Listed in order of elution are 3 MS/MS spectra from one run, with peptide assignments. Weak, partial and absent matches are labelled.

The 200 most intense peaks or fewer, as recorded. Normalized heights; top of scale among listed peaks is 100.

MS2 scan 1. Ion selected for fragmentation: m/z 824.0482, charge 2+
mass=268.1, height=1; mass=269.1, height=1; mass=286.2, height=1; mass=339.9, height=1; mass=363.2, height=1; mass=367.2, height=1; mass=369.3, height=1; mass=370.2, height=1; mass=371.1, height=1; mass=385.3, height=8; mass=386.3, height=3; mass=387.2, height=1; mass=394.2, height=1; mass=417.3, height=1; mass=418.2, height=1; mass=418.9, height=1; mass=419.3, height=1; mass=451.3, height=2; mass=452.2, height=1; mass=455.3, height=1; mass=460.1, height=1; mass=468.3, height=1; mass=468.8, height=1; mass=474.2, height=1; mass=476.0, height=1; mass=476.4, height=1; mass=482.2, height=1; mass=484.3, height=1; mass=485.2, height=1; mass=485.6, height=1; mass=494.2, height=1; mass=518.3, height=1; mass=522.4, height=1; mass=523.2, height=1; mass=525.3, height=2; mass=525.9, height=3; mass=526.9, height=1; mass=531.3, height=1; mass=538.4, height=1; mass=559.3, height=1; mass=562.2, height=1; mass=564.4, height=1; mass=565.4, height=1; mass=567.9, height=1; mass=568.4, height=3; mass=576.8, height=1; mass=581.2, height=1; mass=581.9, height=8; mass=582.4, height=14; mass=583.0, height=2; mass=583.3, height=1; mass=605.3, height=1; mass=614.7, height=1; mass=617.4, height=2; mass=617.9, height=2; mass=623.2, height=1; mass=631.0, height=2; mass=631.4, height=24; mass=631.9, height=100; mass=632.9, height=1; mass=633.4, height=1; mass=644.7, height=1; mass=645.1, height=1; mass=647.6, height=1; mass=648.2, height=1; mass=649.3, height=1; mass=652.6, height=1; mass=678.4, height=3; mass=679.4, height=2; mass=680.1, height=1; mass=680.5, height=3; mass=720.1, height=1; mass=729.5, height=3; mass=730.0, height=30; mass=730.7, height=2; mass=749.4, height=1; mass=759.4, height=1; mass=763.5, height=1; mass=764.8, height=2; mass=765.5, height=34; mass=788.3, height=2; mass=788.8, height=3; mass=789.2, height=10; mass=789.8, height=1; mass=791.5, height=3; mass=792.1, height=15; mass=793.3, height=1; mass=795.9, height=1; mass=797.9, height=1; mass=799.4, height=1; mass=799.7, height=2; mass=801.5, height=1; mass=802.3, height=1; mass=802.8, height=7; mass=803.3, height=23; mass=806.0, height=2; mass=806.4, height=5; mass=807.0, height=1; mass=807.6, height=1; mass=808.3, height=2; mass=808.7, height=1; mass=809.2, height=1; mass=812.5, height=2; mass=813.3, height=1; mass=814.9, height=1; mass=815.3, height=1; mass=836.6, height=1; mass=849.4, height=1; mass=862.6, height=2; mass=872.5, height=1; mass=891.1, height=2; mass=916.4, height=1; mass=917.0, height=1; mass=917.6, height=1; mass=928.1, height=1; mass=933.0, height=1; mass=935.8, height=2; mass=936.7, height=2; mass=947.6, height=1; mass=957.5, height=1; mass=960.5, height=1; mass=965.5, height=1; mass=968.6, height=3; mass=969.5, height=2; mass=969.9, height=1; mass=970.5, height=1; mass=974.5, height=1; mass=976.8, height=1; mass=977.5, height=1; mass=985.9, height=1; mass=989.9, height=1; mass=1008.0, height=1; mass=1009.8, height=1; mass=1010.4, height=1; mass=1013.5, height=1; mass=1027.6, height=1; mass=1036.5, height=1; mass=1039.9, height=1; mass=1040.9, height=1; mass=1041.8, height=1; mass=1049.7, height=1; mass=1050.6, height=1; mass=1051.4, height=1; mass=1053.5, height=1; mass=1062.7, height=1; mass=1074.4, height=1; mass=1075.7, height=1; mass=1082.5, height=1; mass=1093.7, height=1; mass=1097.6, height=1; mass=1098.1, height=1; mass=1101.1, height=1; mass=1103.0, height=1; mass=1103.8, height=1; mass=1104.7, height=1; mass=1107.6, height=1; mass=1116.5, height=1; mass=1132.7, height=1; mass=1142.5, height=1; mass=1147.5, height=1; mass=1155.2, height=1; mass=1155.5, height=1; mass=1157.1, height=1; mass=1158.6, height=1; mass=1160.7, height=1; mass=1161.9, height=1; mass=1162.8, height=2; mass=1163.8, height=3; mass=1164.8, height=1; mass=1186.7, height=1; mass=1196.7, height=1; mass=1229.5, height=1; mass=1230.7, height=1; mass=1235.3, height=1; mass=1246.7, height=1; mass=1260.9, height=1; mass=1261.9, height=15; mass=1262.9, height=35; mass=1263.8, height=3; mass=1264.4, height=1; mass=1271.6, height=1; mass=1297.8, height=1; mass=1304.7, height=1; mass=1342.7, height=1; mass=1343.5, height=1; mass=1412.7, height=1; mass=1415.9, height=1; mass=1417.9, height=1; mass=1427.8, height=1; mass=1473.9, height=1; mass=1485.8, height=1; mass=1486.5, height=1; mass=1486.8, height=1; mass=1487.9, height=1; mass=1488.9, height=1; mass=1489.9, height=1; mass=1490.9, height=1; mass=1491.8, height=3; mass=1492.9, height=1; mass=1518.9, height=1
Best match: unidentified
Neutral mass: 1646.082 Da

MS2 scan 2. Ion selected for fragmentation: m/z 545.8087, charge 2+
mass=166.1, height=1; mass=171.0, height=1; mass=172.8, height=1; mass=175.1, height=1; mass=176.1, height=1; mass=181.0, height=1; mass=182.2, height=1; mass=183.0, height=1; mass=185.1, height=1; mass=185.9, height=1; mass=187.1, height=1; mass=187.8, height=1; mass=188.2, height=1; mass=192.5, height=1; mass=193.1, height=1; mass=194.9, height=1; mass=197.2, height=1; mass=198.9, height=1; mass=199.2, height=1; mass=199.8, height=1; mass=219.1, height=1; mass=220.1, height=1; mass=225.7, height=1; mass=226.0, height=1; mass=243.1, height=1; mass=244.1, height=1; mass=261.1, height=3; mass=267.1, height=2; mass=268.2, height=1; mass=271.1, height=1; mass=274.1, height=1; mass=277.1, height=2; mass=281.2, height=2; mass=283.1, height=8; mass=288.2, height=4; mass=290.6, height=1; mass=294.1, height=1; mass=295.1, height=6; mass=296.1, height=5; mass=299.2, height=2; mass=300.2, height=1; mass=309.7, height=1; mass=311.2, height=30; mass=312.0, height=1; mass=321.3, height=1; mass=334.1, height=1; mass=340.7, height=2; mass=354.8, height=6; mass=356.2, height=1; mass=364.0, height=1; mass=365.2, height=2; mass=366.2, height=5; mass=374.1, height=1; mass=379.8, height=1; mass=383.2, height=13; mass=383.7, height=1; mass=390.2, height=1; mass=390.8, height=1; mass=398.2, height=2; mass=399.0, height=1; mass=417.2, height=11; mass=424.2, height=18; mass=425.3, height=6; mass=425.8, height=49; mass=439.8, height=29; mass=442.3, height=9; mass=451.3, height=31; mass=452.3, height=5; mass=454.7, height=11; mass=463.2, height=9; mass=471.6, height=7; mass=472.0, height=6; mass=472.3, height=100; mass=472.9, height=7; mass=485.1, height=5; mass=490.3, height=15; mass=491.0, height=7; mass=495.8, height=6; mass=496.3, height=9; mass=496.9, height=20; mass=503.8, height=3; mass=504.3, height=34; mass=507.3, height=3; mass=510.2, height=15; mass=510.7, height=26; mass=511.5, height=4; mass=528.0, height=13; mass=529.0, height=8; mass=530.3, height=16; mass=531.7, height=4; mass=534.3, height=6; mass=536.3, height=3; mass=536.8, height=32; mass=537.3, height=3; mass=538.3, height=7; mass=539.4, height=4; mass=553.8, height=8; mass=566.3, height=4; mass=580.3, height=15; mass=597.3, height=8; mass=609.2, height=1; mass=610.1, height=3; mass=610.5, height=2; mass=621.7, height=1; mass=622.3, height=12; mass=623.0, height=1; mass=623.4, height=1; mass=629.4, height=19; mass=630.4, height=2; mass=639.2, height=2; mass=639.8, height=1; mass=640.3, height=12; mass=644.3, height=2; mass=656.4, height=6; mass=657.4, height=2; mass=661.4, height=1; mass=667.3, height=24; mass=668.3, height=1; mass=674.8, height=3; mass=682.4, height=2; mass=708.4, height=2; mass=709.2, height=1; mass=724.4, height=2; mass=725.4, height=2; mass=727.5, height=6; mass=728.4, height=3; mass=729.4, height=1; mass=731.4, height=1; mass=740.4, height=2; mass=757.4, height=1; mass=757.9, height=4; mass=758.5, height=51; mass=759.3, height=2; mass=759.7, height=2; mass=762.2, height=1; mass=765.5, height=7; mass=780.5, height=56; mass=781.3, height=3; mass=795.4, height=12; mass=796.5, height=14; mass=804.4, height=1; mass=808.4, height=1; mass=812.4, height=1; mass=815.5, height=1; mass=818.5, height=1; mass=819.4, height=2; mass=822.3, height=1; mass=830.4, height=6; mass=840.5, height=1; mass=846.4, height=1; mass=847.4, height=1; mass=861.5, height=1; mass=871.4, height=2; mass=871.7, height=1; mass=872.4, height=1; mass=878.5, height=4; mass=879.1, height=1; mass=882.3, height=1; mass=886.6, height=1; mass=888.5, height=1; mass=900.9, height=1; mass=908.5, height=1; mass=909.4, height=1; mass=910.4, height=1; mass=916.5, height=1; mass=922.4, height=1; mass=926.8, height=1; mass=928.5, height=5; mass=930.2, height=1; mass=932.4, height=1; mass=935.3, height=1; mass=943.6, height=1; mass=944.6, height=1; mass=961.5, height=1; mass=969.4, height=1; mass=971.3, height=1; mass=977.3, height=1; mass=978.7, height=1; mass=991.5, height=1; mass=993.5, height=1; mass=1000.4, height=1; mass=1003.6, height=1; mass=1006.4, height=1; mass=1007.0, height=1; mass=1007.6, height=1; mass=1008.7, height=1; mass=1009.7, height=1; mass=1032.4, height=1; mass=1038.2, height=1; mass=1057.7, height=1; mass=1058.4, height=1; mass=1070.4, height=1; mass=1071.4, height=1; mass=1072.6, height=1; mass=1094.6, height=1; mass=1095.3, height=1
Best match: unassigned
Neutral mass: 1089.603 Da

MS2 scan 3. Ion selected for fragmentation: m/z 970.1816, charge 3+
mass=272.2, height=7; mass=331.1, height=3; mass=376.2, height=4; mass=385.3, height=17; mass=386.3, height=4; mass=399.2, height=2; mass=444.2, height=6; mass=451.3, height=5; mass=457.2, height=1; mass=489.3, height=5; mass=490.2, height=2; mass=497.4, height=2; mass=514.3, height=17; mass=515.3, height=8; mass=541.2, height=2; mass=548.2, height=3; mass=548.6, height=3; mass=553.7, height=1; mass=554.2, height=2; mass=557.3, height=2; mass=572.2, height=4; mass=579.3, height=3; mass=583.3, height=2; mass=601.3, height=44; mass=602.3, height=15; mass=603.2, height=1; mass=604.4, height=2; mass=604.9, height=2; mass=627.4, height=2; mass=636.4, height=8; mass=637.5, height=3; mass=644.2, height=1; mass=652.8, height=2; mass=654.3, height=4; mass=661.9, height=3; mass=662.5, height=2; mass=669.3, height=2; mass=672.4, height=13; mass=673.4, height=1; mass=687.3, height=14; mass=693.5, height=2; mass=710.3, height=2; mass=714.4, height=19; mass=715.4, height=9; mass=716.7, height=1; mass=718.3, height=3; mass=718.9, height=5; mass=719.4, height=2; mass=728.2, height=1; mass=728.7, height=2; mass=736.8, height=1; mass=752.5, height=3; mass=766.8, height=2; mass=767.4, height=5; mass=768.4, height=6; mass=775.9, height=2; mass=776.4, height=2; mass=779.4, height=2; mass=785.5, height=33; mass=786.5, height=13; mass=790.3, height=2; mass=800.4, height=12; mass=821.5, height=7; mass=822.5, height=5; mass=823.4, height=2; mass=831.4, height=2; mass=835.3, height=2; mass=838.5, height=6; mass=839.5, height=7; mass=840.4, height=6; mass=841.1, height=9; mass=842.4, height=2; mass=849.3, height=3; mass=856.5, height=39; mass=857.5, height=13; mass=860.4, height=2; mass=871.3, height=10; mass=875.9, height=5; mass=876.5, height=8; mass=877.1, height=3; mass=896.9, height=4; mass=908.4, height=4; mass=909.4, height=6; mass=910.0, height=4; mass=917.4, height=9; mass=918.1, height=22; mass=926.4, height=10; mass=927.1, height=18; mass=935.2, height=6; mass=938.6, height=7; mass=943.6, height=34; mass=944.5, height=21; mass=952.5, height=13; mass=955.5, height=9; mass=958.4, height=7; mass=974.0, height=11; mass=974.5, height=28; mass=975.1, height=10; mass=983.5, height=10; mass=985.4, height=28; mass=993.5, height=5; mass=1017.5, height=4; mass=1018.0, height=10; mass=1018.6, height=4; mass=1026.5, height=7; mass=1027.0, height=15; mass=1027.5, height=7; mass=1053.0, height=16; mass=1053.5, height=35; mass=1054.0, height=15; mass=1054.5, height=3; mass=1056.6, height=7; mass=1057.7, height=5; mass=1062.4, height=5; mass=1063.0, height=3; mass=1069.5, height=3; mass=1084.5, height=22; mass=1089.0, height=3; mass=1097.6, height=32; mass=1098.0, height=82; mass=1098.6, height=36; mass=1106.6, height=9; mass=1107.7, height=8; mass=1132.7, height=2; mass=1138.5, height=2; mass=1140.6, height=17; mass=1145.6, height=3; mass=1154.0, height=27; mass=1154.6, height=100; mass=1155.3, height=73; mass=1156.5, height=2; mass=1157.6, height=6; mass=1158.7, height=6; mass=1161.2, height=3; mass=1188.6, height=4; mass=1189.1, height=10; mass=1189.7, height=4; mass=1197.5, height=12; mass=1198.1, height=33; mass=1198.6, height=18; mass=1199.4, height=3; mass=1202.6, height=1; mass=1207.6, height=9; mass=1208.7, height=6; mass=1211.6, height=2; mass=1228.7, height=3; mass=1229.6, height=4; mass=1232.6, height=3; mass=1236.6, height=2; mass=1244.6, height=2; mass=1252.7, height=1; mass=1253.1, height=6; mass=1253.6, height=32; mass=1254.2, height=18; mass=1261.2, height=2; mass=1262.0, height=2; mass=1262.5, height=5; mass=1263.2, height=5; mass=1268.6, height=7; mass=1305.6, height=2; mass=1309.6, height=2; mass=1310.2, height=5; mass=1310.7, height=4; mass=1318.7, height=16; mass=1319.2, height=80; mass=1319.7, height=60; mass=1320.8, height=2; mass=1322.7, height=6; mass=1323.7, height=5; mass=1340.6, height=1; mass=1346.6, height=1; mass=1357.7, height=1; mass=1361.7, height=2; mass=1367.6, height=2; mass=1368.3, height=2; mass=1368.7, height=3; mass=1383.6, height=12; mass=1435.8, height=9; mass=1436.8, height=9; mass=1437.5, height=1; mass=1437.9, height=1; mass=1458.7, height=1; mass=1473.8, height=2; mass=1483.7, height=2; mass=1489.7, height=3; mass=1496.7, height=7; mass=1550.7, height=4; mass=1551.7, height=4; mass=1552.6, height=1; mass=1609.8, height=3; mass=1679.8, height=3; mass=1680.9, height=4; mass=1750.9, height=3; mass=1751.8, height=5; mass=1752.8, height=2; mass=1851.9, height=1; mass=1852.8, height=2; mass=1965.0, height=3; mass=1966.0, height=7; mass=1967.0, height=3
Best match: unidentified
Neutral mass: 2907.523 Da

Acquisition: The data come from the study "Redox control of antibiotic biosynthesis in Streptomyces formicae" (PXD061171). Sample: Streptomyces formicae. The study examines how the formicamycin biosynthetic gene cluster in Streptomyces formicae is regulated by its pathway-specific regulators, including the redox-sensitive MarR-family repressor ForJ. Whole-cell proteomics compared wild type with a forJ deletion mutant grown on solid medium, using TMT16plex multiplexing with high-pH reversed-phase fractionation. Sample details: material: whole-cell biomass; medium: SFM agar; time: 5 days growth. Proteolysis was carried out with trypsin. MS instrument: Orbitrap Eclipse | fragmentation: CID. Low-resolution MS/MS; allow 0.5 m/z on fragment masses.